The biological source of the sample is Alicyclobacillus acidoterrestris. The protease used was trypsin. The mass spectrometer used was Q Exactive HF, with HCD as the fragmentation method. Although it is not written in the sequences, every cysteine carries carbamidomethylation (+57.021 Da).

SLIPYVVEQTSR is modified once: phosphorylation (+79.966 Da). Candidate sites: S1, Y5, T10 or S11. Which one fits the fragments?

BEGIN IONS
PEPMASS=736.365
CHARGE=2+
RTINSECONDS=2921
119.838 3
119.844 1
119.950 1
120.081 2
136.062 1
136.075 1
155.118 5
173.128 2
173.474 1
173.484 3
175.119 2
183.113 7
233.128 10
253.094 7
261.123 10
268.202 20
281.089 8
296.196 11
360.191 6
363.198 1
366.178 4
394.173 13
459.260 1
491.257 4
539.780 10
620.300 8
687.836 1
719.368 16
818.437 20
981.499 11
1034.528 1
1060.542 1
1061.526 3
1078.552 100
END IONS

For b3 at 394.173, y8 at 981.499 and y9 at 1078.552, S1 gives a match and placement on Y5 gives none. For y6 at 719.368, y7 at 818.437 and y9 at 1078.552, S1 gives a match and placement on T10 gives none. y6 at 719.368, y7 at 818.437 and y9 at 1078.552: consistent with S1, not with S11. The peptide is S[Phospho]LIPYVVEQTSR, with the modification on S1.

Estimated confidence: secure, 99%
Fragment annotation:
mz,ion
175.119,y1
363.198,y3
491.257,y4
620.300,y5
719.368,y6
360.191,y6++
818.437,y7
981.499,y8
1078.552,y9
539.780,y9++
281.089,b2
394.173,b3
1060.542,y9-H2O
1061.526,y9-NH3
183.113,b2-H3PO4
296.196,b3-H3PO4
253.094,a2
366.178,a3
233.128,internal PY-CO
261.123,internal PY
459.260,internal PYVV
136.075,Imm-Y